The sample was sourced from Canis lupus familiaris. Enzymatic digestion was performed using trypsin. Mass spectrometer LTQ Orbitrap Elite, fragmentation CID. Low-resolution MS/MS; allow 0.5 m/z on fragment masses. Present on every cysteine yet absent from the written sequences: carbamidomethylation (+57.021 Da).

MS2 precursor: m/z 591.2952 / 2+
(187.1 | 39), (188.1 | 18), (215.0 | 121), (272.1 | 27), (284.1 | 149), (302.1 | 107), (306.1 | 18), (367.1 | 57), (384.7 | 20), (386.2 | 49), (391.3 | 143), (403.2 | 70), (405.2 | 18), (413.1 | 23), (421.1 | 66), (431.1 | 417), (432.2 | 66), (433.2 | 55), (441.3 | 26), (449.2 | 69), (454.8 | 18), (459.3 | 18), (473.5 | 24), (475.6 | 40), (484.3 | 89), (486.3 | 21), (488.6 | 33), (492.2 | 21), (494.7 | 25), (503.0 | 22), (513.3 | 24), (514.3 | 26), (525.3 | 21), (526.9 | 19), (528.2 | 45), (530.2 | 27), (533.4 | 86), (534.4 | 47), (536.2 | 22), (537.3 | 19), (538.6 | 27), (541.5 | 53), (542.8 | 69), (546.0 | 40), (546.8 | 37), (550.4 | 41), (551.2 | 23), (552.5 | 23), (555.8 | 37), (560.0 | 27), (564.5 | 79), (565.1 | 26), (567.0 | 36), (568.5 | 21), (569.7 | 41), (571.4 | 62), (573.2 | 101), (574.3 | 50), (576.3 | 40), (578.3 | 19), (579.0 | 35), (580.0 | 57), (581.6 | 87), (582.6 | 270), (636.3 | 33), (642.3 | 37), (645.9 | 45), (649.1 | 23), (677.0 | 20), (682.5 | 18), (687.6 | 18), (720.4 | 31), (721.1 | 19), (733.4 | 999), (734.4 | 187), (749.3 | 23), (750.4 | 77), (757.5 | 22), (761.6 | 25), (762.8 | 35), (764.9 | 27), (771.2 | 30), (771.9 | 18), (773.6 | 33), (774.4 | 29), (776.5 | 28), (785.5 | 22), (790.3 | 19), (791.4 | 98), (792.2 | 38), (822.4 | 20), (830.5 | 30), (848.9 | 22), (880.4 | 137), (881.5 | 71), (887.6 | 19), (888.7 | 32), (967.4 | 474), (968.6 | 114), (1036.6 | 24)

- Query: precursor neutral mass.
  1180.576 Da, calculated as (m/z − 1.00728) × 2.

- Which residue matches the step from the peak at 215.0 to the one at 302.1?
  Measured gap 87.1 versus residue mass 87.0: a match to serine (S).

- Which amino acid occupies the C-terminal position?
  K (lysine).

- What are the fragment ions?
  187.1 (a_2), 215.0 (b_2), 284.1 (b_3-18), 302.1 (b_3), 391.3 (y_3), 431.1 (b_4-18), 432.2 (b_4-18 M+1), 449.2 (b_4), 484.3 (y_9(2+)), 528.2 (b_5-18), 582.6 (parent-18(2+)), 636.3 (y_6), 720.4 (b_7), 733.4 (y_7), 734.4 (y_7 M+1), 791.4 (b_8), 880.4 (y_8), 881.5 (y_8 M+1), 967.4 (y_9), 968.6 (y_9 M+1)

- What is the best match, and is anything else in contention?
  DVSFPSSAPFK
Estimated confidence: very strong, 99%